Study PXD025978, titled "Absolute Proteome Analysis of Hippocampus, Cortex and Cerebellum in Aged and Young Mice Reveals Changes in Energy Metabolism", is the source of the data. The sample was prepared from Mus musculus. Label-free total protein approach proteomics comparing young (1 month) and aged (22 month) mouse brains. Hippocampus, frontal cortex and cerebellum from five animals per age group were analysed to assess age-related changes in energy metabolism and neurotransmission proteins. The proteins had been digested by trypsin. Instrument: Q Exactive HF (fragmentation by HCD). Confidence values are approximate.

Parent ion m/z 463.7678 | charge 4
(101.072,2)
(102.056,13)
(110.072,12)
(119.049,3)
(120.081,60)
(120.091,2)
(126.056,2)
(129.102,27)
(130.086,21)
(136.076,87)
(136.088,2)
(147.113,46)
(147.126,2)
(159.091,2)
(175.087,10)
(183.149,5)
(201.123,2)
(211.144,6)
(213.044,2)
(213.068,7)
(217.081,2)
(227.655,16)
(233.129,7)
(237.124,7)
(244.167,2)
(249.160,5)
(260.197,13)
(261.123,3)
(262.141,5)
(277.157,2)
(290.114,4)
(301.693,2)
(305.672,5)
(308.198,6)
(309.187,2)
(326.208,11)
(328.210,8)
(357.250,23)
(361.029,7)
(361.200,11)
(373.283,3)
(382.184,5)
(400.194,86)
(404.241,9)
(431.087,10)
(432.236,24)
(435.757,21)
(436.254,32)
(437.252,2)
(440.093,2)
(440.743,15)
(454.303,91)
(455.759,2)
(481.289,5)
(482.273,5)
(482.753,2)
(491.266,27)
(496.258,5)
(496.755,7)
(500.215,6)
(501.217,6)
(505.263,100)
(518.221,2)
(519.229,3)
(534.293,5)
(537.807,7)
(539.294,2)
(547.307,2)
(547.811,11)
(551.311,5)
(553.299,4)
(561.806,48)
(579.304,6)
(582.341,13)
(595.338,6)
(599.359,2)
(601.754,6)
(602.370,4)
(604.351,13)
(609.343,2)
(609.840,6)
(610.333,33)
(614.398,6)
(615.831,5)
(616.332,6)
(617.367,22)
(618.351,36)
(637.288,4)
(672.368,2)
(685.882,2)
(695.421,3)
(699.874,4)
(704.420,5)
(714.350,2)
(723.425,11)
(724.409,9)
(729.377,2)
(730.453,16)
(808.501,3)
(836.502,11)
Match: QRDPRLNEILYPPLK (confident)
Elemental formula: C84H138N24O23
Calculated mass: 1851.0367 Da
Bonds covered: 9 of 14
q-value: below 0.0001
From protein: 1-phosphatidylinositol 4,5-bisphosphate phosphodiesterase beta-1 (Plcb1, Q9Z1B3)
Residues: 253-267
Species: Mus musculus
Observed mass: 1851.042 Da
Identified fragments: 147.11: y(1) +K, 260.20: y(2) +L, 357.25: y(3) +P, 454.30: y(4) +P, 227.66: y(4)++, 617.37: y(5) +Y, 309.19: y(5)++, 730.45: y(6) +L, 400.19: b(3) +QRD, 440.74: b(7)++, 505.26: b(8)++ +E, 561.81: b(9)++ +I, 618.35: b(10)++ +L, 699.87: b(11)++ +Y, 129.10: y(1)-H2O, 130.09: y(1)-NH3, 382.18: b(3)-H2O, 496.26: b(8)-H2O++, 496.76: b(8)-NH3++, 609.34: b(10)-H2O++, 609.84: b(10)-NH3++, 101.07: a(1), 183.15: internal-PL-CO, 211.14: internal-PL, 233.13: internal-YP-CO, 249.16: internal-LY-CO, 261.12: internal-YP, 277.16: internal-LY, 308.20: internal-PPL, 481.29: internal-PRLN, 482.27: internal-DPRL, 610.33: internal-PRLNE, 102.06: imm E, 136.08: imm Y